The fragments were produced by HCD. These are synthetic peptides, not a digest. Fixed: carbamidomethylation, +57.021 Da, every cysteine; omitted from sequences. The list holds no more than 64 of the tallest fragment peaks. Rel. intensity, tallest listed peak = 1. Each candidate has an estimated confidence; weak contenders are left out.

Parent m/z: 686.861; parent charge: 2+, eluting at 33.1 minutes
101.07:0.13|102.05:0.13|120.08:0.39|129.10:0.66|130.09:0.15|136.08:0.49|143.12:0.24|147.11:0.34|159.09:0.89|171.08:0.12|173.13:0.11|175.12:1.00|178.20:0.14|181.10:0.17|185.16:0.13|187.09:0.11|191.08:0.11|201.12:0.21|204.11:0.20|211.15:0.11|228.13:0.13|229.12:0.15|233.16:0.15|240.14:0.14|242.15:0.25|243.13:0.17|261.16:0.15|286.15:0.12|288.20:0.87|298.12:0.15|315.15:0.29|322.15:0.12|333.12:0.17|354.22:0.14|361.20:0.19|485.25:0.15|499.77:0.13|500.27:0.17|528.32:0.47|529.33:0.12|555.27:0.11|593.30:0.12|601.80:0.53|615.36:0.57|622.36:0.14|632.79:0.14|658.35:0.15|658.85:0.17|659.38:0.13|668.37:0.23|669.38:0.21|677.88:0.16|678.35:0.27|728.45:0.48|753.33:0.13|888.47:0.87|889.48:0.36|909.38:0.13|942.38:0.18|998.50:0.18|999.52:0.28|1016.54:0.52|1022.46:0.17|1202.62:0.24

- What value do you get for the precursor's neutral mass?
  1371.707 Da [(m/z − 1.00728) × 2].

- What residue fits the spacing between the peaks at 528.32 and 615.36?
  With a residue mass of 87.03, serine (S) matches the gap of 87.04.

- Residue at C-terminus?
  Arginine (R).

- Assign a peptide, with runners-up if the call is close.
  * GIWQCLSPQKR (high)

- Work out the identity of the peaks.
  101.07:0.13 Imm-Q|102.05:0.13 unknown|120.08:0.39 unknown|129.10:0.66 unknown|130.09:0.15 unknown|136.08:0.49 unknown|143.12:0.24 a2|147.11:0.34 unknown|159.09:0.89 Imm-W|171.08:0.12 unknown|173.13:0.11 int(LS-CO)|175.12:1.00 y1|178.20:0.14 unknown|181.10:0.17 unknown|185.16:0.13 unknown|187.09:0.11 unknown|191.08:0.11 unknown|201.12:0.21 int(LS)|204.11:0.20 unknown|211.15:0.11 unknown|228.13:0.13 unknown|229.12:0.15 unknown|233.16:0.15 unknown|240.14:0.14 unknown|242.15:0.25 unknown|243.13:0.17 unknown|261.16:0.15 unknown|286.15:0.12 unknown|288.20:0.87 unknown|298.12:0.15 unknown|315.15:0.29 int(WQ)|322.15:0.12 unknown|333.12:0.17 unknown|354.22:0.14 unknown|361.20:0.19 unknown|485.25:0.15 b4|499.77:0.13 y8-H2O²⁺|500.27:0.17 y8-NH3²⁺|528.32:0.47 y4|529.33:0.12 unknown|555.27:0.11 unknown|593.30:0.12 y9-NH3²⁺|601.80:0.53 y9²⁺|615.36:0.57 y5|622.36:0.14 unknown|632.79:0.14 unknown|658.35:0.15 y10²⁺|658.85:0.17 y10²⁺+i|659.38:0.13 unknown|668.37:0.23 unknown|669.38:0.21 unknown|677.88:0.16 unknown|678.35:0.27 p-NH3²⁺|728.45:0.48 y6|753.33:0.13 unknown|888.47:0.87 y7|889.48:0.36 unknown|909.38:0.13 unknown|942.38:0.18 unknown|998.50:0.18 y8-H2O|999.52:0.28 y8-NH3|1016.54:0.52 y8|1022.46:0.17 unknown|1202.62:0.24 y9

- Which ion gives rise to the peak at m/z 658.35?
  The ion y10²⁺ gives the peak at m/z 658.35; it corresponds to the last 10 residues (IWQCLSPQKR), charge 2+.

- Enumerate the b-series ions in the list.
  b4.

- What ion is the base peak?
  Ion y1 is the peak at m/z 175.12: the last residue (R), charge 1+.